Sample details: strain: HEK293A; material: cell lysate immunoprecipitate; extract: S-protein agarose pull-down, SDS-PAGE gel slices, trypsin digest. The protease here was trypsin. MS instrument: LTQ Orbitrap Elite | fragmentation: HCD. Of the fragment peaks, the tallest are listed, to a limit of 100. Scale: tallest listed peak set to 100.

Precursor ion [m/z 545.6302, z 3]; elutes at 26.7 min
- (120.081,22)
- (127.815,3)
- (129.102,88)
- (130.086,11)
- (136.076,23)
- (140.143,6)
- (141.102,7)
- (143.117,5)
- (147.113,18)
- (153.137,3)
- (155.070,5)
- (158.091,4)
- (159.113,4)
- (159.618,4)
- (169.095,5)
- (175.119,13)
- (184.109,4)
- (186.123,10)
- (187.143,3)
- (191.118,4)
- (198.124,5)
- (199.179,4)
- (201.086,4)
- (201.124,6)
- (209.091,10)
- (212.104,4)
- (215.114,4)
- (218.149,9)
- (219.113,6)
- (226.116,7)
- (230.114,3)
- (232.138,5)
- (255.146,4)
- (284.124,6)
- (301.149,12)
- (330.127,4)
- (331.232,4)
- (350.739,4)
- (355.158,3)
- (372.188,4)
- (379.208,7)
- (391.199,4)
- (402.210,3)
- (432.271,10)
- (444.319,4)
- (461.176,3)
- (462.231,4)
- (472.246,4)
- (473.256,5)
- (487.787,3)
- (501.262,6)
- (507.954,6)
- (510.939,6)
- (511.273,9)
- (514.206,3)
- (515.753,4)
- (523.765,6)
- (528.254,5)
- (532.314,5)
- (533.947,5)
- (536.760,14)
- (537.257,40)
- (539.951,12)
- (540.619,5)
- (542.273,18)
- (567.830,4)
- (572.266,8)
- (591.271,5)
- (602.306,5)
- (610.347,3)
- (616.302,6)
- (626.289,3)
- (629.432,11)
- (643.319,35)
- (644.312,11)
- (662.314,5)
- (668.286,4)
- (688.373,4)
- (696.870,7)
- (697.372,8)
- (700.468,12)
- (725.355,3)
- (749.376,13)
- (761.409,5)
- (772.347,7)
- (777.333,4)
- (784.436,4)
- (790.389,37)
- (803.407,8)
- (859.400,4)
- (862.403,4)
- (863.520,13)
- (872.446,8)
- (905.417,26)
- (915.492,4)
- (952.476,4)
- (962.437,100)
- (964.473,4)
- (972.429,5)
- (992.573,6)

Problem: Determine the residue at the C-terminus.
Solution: Lysine, K.

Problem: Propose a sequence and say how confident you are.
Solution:
* NKEEAAEYAK(cam)LLAK	high, 90%

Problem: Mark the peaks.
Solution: 129.10 is y1-H2O, 136.08 is immonium Y, 147.11 is y1, 863.52 is y7, 700.47 is y6, 539.95 is p-NH3+++, 130.09 is y1-NH3, 644.31 is b11-NH3++, 629.43 is y5, 432.27 is y7++, 218.15 is y2, 697.37 is y12++ isotope, 572.27 is b5, 696.87 is y12++, 772.35 is b7, 226.12 is b2-NH3, 201.12 is y2-NH3, 992.57 is y8, 532.31 is y9++, 567.83 is y10++, 372.19 is b3, 350.74 is y6++, 444.32 is y4, 330.13 is internal EEA, 331.23 is y3, 355.16 is b3-NH3, 487.79 is y8-H2O++

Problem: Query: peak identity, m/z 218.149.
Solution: The ion y2 gives the peak at m/z 218.149; it corresponds to the last 2 residues (AK), charge 1+.

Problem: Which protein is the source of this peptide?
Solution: Small ribosomal subunit protein eS6 (RPS6, P62753), residues 202 to 215.

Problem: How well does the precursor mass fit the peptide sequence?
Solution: The calculated value is m/z 545.6298, and the resulting error is +0.8 ppm.

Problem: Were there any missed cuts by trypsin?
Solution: Missed cleavages: 1; C-terminal to K2.